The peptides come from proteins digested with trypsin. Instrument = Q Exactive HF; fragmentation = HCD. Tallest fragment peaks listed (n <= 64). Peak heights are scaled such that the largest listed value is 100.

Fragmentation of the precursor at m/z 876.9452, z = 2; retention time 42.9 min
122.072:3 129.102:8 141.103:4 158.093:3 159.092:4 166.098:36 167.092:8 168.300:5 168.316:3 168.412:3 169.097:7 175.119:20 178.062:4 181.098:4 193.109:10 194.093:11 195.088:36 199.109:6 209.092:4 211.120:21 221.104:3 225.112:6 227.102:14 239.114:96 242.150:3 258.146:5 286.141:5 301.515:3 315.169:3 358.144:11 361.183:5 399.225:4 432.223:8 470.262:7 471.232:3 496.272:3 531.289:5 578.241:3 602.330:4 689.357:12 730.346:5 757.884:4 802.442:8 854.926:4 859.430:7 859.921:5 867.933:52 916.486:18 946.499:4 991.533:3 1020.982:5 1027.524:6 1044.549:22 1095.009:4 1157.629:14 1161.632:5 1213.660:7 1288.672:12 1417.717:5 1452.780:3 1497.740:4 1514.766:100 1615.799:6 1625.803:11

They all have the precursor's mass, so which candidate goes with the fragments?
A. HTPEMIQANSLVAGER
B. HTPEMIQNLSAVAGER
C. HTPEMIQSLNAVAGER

Best fit: B
Matches (b and y ions) = 13 for A, 16 for B and 14 for C.

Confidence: near certain
Fragment annotation: 1514.766 y14, 239.114 b2, 867.933 precursor-H2O++, 1044.549 y10, 211.120 a2, 175.119 y1, 916.486 y9, 1157.629 y11, 227.102 int(PE), 689.357 y7, 1288.672 y12, 358.144 int(PEM), 432.223 y4, 802.442 y8, 199.109 int(TP), 1027.524 y10-NH3, 1615.799 y15, 361.183 y3, 531.289 y5, 258.146 int(SAV), 1417.717 y13, 757.884 y14++, 181.098 int(TP-H2O), 602.330 y6, 1497.740 y14-NH3, 209.092 int(PE-H2O), 221.104 b2-H2O, 158.093 y1-NH3, 242.150 int(IQ), 315.169 int(NLS), 578.241 b5-H2O